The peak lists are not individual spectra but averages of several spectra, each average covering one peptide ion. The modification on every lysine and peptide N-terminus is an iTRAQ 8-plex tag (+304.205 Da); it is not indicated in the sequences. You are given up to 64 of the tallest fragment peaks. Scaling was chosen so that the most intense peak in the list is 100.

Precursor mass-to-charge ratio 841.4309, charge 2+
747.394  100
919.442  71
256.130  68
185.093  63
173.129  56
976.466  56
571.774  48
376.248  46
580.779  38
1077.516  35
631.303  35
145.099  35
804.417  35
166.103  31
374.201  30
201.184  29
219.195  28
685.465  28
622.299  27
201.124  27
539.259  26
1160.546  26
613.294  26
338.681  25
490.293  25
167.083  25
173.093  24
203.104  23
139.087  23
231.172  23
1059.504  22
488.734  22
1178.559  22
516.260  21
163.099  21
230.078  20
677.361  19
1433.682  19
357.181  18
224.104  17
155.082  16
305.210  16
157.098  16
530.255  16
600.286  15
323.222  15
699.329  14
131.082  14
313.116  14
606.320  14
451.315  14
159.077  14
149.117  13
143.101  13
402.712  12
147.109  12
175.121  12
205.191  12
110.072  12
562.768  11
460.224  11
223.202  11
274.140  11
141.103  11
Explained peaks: 230.078 int(GDG) | 231.172 y2 | 256.130 int(TTA-H2O) | 274.140 int(TTA) | 305.210 tag ion | 376.248 b1 | 490.293 b2 | 747.394 b5 | 804.417 b6 | 919.442 b7 | 976.466 b8 | 1059.504 b9-H2O | 1077.516 b9 | 1160.546 b10-H2O | 1178.559 b10 | 1433.682 b13-H2O
Rank 1: ANDAAGDGTTTATVL
Probability correct: 75%
Competing matches: ANADAGDGTTTATVL [25%]
Two adjacent residues could be the other way round.

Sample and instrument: The biological material was derived from Escherichia coli. MS/MS fragmentation: HCD.